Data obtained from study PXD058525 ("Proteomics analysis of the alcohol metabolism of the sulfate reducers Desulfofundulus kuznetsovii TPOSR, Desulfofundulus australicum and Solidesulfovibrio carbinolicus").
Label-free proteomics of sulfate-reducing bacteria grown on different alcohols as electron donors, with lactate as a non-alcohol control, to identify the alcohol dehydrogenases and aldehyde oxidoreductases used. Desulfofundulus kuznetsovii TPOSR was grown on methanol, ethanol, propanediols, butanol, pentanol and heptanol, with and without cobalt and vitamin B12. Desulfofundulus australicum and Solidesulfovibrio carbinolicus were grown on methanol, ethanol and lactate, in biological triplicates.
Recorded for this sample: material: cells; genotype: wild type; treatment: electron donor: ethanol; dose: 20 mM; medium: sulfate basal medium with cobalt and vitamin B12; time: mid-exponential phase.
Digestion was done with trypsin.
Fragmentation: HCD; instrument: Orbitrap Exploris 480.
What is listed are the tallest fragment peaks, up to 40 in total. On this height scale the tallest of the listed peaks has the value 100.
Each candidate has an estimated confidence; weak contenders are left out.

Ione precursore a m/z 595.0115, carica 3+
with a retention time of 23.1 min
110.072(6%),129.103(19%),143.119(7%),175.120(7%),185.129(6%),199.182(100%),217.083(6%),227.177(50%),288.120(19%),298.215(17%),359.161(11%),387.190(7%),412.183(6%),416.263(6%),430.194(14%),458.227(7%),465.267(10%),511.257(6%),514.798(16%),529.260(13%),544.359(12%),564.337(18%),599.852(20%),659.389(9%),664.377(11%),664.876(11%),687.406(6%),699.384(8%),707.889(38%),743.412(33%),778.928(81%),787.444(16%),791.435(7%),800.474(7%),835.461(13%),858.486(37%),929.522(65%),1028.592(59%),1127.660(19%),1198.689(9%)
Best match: LLAASEAVVAAQDKAVAR
Probability correct: 99%
Chemical formula: C77H135N23O25
Error: +7.1 ppm
Share of listed intensity explained: 88%
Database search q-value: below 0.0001
Measured neutral mass: 1782.013 Da
Residues whose order the peaks leave open: A15-A17
Explained peaks:
- y1, 175.12
- internal-LA, 185.13
- a2, 199.18
- internal-SE, 217.08
- b2, 227.18
- internal-ASE, 288.12
- b3, 298.22
- internal-AASE, 359.16
- internal-SEAV, 387.19
- y4, 416.26
- y9^2, 465.27
- y10^2, 514.80
- y5, 544.36
- y11^2, 564.34
- y12^2, 599.85
- y6, 659.39
- y13^2, 664.38
- y13^2 13C, 664.88
- y14-17^2, 699.38
- y14^2, 707.89
- y15^2, 743.41
- y16^2, 778.93
- y7, 787.44
- y17^2, 835.46
- y8, 858.49
- y9, 929.52
- y10, 1028.59
- y11, 1127.66
- y12, 1198.69